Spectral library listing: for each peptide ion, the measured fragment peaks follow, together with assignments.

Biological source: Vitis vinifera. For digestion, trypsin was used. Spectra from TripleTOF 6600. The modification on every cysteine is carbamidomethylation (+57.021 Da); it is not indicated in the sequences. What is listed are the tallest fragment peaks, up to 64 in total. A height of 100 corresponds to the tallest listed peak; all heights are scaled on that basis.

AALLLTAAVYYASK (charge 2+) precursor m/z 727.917
• m=120.086 h=12
• m=136.074 h=23 imm. Y
• m=136.087 h=2
• m=144.758 h=12
• m=199.182 h=23
• m=211.125 h=23
• m=211.150 h=44
• m=214.122 h=23
• m=234.144 h=23 y2
• m=244.122 h=23
• m=256.167 h=100 b3
• m=263.109 h=12
• m=286.173 h=12 internal LTA
• m=297.156 h=12
• m=298.212 h=12 internal ALL
• m=305.185 h=23 y3
• m=324.224 h=12
• m=327.133 h=23
• m=341.345 h=23
• m=357.216 h=12 internal LTAA
• m=357.227 h=12
• m=369.050 h=44
• m=391.165 h=12
• m=398.166 h=12
• m=410.246 h=12
• m=411.296 h=12 internal ALLL
• m=452.280 h=12
• m=468.382 h=35
• m=469.392 h=23
• m=470.328 h=12
• m=497.241 h=12 internal AVYY
• m=538.360 h=12
• m=548.263 h=12
• m=565.370 h=12 b6-H2O
• m=596.267 h=12
• m=610.334 h=12
• m=628.325 h=12
• m=631.310 h=60 y5
• m=631.330 h=34
• m=676.551 h=12
• m=730.384 h=12 y6
• m=766.385 h=12
• m=801.592 h=12
• m=835.447 h=12
• m=872.409 h=23
• m=872.458 h=34 y8
• m=872.528 h=34
• m=955.514 h=23 y9-H2O
• m=973.459 h=34
• m=973.506 h=87 y9
• m=974.594 h=34
• m=976.467 h=12
• m=1008.515 h=12
• m=1048.512 h=12
• m=1069.602 h=14
• m=1086.554 h=34
• m=1086.594 h=73 y10
• m=1087.578 h=44
• m=1087.619 h=34
• m=1121.503 h=2
• m=1199.668 h=23 y11
• m=1200.645 h=23
Confidence: 99%

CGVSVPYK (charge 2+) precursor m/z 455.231
• m=101.006 h=1
• m=102.000 h=3
• m=116.016 h=3
• m=127.050 h=13
• m=129.102 h=9 y1-H2O
• m=130.087 h=7 y1-NH3
• m=133.043 h=21 a1
• m=136.076 h=4 imm. Y
• m=144.012 h=3
• m=144.014 h=3
• m=145.044 h=3
• m=147.113 h=15 y1
• m=159.111 h=1
• m=159.116 h=1 internal VS-CO
• m=173.037 h=3
• m=187.108 h=3 internal VS
• m=190.065 h=8 a2
• m=201.034 h=5
• m=218.060 h=31 b2
• m=219.060 h=2 b2 iso1
• m=226.118 h=2 internal GVS-H2O
• m=233.129 h=10 internal PY-CO
• m=244.132 h=2 internal GVS
• m=261.124 h=9 internal PY
• m=272.107 h=6
• m=279.132 h=1
• m=289.133 h=12 a3
• m=292.167 h=2 y2-H2O
• m=300.102 h=4
• m=310.177 h=15 y2
• m=317.130 h=29 b3
• m=325.189 h=1
• m=359.141 h=1
• m=369.119 h=4
• m=369.128 h=3
• m=371.176 h=2
• m=386.150 h=10 b4-H2O
• m=387.136 h=4
• m=389.221 h=3 y3-H2O
• m=404.161 h=4 b4
• m=407.231 h=100 y3
• m=440.195 h=2
• m=446.223 h=18 precursor-H2O^2
• m=447.213 h=2
• m=447.217 h=3
• m=457.222 h=2
• m=458.210 h=2
• m=467.207 h=1
• m=468.192 h=2
• m=475.232 h=2 a5
• m=475.241 h=2
• m=483.207 h=1
• m=485.218 h=7 b5-H2O
• m=486.211 h=2
• m=503.225 h=3 b5
• m=506.297 h=8 y4
• m=582.275 h=1 b6-H2O
• m=593.331 h=47 y5
• m=594.360 h=3
• m=692.401 h=19 y6
• m=745.338 h=1 b7-H2O
• m=749.421 h=23 y7
Confidence: 99%